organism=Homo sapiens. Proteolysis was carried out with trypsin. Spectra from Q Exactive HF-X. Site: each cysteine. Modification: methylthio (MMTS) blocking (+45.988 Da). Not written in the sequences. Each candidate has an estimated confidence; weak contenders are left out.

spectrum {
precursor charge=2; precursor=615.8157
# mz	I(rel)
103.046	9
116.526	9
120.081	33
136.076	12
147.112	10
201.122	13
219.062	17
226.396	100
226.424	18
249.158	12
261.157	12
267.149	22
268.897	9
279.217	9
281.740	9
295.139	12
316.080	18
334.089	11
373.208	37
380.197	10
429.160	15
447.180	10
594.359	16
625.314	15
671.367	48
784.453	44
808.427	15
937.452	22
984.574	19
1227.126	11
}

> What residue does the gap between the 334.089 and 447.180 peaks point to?
The spacing comes out at 113.091. That corresponds to leucine or isoleucine (L/I), residue mass 113.084.

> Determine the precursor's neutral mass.
By the relation M = (m/z − 1.00728) × 2, M is 1229.617 Da.

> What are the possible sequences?
CPSILGGLAPEK
P(correct): 99%

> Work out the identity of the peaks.
y1 147.112, y3 373.208, y7 671.367, y8 784.453, y10 984.574, b3 334.089, b4 447.180, b3-H2O 316.080, b4-H2O 429.160, b10-H2O 937.452, a2 219.062, internal-SI 201.122

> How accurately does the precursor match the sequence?
Calculated m/z 615.8147 implies an error of +1.6 ppm.